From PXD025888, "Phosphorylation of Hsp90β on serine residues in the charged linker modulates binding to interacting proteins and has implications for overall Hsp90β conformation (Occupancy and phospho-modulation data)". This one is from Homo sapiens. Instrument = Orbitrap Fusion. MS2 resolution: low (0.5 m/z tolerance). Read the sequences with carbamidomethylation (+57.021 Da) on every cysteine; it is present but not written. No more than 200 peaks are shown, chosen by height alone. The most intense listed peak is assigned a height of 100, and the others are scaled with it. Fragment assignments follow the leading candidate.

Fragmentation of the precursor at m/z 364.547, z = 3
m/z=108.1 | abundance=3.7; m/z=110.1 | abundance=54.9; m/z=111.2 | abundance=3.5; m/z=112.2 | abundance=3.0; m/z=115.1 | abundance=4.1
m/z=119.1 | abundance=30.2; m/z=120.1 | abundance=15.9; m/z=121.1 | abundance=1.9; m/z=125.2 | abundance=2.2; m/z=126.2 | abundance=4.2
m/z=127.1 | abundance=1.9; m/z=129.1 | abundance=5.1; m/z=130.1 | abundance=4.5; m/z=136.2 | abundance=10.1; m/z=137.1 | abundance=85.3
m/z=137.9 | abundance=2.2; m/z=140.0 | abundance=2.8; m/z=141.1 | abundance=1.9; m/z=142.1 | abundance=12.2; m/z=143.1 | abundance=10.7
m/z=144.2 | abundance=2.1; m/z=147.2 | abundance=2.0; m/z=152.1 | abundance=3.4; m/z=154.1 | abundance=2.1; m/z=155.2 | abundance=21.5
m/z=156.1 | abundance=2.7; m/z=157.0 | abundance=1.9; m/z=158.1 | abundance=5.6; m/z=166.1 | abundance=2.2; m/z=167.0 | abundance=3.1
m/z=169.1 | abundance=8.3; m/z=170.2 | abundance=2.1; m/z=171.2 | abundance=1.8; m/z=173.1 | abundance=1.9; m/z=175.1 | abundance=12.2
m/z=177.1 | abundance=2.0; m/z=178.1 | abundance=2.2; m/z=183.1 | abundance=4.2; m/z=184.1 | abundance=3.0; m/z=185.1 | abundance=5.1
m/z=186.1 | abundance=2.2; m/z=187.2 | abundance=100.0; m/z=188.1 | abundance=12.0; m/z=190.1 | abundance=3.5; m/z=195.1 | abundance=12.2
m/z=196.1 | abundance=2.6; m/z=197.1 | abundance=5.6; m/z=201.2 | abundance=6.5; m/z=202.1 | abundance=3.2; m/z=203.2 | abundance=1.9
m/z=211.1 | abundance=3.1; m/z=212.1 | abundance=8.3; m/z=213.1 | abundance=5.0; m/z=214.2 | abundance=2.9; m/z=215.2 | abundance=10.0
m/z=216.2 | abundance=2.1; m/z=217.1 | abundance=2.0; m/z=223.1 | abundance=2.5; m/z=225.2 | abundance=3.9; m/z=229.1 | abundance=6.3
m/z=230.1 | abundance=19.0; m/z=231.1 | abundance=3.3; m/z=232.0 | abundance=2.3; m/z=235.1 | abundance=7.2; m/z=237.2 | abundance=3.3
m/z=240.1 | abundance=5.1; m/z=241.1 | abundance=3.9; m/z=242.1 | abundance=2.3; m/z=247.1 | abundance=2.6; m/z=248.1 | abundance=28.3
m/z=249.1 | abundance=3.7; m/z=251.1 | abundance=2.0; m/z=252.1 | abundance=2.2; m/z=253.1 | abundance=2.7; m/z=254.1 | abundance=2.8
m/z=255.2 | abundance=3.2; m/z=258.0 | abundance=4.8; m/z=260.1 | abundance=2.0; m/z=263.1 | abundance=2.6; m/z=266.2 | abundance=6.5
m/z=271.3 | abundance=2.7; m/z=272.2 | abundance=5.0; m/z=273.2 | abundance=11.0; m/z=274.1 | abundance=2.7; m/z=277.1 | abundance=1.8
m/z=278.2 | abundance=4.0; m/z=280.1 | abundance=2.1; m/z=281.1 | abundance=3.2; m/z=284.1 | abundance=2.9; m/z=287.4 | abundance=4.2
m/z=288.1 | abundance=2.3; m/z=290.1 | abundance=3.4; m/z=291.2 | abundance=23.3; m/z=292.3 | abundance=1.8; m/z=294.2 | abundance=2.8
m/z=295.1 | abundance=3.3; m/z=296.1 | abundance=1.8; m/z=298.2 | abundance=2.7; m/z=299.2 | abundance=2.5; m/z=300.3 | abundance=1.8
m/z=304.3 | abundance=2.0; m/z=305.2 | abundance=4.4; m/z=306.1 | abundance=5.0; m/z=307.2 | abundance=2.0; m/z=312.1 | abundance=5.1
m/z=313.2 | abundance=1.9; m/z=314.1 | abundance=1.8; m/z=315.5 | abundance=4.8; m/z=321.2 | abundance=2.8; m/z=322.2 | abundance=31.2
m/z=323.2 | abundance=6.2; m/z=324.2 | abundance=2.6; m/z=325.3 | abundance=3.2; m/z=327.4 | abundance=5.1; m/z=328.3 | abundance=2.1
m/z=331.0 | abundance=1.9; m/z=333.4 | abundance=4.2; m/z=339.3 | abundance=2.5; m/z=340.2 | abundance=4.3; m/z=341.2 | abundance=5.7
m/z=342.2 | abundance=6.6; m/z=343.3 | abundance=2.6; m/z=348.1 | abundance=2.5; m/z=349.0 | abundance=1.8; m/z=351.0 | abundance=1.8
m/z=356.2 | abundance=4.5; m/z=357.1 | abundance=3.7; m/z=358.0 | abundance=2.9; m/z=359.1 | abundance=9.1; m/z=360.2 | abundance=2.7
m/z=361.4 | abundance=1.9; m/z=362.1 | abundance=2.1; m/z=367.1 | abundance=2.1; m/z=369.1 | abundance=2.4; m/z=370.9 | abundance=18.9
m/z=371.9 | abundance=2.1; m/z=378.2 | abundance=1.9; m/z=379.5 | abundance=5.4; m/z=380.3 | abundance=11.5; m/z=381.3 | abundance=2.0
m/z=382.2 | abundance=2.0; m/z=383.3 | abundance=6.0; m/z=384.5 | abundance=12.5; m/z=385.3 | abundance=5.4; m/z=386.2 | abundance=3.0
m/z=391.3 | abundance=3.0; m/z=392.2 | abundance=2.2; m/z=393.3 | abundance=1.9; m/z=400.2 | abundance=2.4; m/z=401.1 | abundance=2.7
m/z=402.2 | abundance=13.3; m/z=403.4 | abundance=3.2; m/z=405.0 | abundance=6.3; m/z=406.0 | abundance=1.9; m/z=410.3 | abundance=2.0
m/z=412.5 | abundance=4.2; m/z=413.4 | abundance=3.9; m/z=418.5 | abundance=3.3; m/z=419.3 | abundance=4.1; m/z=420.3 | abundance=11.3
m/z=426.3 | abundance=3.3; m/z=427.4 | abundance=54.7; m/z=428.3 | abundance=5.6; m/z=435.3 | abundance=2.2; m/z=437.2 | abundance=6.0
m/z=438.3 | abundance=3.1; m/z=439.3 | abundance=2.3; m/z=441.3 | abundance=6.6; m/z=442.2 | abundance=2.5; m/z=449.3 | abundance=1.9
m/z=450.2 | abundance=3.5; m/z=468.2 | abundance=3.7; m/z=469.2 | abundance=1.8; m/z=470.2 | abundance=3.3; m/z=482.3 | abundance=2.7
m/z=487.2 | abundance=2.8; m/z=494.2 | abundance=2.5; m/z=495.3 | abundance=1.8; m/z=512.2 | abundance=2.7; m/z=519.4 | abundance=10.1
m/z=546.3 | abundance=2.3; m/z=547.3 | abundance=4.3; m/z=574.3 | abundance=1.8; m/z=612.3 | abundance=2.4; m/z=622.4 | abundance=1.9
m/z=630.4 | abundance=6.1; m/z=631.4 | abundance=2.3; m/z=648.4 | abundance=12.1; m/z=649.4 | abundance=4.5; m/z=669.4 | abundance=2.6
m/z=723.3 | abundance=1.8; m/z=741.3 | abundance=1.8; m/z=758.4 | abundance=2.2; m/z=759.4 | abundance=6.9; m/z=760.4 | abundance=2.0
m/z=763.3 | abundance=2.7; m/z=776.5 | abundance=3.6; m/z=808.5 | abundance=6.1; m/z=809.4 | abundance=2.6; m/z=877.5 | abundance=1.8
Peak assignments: 137.1 [y1-H2O] | 155.2 [y1] | 187.2 [a2] | 215.2 [b2] | 273.2 [y2-H2O] | 291.2 [y2] | 402.2 [y3-H2O] | 403.4 [y3-H2O isotope] | 420.3 [y3] | 519.4 [y4] | 648.4 [y5] | 649.4 [y5 isotope] | 776.5 [y6]
Rank 1: TLTQEVEK[+8.0142]K[+8.0142]
Confidence in the match: 99%
Modifications: a heavy SILAC label on K8 and a heavy SILAC label on K9; Intensity explained: 25%; Cleavages seen: 7 of 8; Protein: ETS-related transcription factor Elf-1 (ELF1, P32519); Protein's organism: Homo sapiens; Precursor neutral mass: 1090.619 Da; Residues whose order the peaks leave open: T1-L2